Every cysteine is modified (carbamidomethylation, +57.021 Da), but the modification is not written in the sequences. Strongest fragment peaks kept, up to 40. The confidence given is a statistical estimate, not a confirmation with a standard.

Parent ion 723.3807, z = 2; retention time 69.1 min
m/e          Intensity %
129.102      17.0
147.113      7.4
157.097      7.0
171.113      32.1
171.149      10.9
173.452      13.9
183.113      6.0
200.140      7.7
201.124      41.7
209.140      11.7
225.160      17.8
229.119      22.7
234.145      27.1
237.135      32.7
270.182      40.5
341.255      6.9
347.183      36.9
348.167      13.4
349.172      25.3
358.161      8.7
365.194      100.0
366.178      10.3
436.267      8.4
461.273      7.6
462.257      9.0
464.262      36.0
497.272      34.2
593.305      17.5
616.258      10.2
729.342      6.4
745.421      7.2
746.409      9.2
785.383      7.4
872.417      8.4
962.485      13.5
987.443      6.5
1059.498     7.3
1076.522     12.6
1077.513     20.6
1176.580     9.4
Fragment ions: [(147.113, "y1"), (234.145, "y2"), (349.172, "y3"), (462.257, "y4"), (746.409, "y7"), (962.485, "y9"), (1077.513, "y10"), (1176.580, "y11"), (171.113, "b2"), (270.182, "b3"), (129.102, "y1-H2O"), (365.194, "y7-NH3(2+)"), (1059.498, "y10-H2O"), (157.097, "internal GV"), (201.124, "internal IN(deam)-CO"), (229.119, "internal IN(deam)")]
What it could be:
* IGVVDSEGNLIN(deam)SK: 95%
PTMs: deamidation on N12
Molecular formula: C61H104N16O24
Matched intensity: 53%
Backbone bonds with an ion: 9 of 13
Protein: Glucokinase (HMPREF0397_1096, D5RD11)
Position in protein: 16-29
Residues whose order the peaks leave open: I1-G2, S6-E7, G8-L10

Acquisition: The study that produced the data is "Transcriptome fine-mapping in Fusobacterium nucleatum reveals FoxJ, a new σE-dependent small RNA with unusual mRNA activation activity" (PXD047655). In terms of species, the sample is from Fusobacterium nucleatum subsp. nucleatum ATCC 23726. Sample conditions: strain: ATCC 23726; material: cells; genome: NZ_CP028109.1. Cleavage enzyme: trypsin. The fragmentation method was HCD, and the measurements were made on Orbitrap Fusion.